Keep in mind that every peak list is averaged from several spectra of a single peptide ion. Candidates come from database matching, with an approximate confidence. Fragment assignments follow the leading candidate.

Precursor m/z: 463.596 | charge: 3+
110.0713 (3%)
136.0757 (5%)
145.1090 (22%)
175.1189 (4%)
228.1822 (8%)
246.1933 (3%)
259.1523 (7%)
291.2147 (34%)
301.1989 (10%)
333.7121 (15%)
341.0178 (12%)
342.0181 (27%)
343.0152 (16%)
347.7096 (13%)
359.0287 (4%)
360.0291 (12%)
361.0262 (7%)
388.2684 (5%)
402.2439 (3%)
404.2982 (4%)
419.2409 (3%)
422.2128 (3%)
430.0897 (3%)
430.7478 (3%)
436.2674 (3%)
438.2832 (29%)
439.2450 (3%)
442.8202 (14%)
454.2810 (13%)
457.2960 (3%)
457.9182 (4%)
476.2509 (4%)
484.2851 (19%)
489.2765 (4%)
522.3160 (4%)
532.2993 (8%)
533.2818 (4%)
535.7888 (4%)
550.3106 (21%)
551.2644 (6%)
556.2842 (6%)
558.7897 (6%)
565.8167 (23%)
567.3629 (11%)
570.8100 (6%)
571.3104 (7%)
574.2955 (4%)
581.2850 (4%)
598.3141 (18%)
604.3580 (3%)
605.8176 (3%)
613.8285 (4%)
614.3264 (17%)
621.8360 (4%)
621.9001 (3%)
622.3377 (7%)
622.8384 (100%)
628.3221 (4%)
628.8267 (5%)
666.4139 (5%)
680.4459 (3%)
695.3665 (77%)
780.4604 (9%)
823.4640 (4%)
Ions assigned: y1 +K(itraq4) (291.2147), y2 +F (438.2832), y3 +C(cam) (598.3141), y4 +P (695.3665), y5++ +K(itraq4) (484.2851), y6++ +Y (565.8167), b1 +(itraq4)-N (259.1523), b2 +Y (422.2128), b3++ +K(itraq4) (347.7096), b5++ +PC(cam) (476.2509), y3-NH3 (581.2850), a3 (666.4139), parent-NH3+++ (457.9182), Y immonium (136.0757), cleaved tag (145.1090)
Likeliest peptide: (itraq4)-NYK(itraq4)PC(cam)FK(itraq4) - 99%
Modified residues: an iTRAQ 4-plex tag on the N-terminus, an iTRAQ 4-plex tag on K3, carbamidomethylation on C5 and an iTRAQ 4-plex tag on K7; Intensity explained: 38%; Backbone bonds with an ion: 6 of 6; Residues whose order the peaks leave open: none

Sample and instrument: The material is from Plasmodium falciparum. Fragmentation type: HCD.